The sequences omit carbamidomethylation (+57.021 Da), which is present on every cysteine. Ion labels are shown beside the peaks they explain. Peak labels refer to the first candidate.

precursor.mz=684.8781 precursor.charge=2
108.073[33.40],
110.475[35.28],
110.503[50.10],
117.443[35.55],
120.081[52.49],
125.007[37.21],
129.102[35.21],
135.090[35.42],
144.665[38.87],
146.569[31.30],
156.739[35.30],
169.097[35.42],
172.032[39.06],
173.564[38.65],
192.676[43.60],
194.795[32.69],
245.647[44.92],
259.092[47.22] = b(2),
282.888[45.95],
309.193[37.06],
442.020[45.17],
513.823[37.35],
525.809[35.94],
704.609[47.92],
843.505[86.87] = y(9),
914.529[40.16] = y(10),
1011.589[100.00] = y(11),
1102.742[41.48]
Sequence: EEVPAGGILTGIGR
Confidence: 0.90
Other candidates: none
PTMs: none | Molecular formula: C59H101N17O20 | Calculated mass: 1367.7409 Da | Mass error: +0.6 ppm | Intensity explained: 22% | Protein match: Methylcrotonoyl-CoA carboxylase beta chain, mitochondrial (MCCC2, A0A671XJV2) | Protein positions: 113-126 | Precursor neutral mass: 1367.742 Da | Order not shown by the fragments: G6-R14

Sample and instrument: The origin of the sample is Sparus aurata. The sample: material: skin mucus; treatment: hypoxia. Digestion was done with trypsin. Instrument of acquisition: Q Exactive.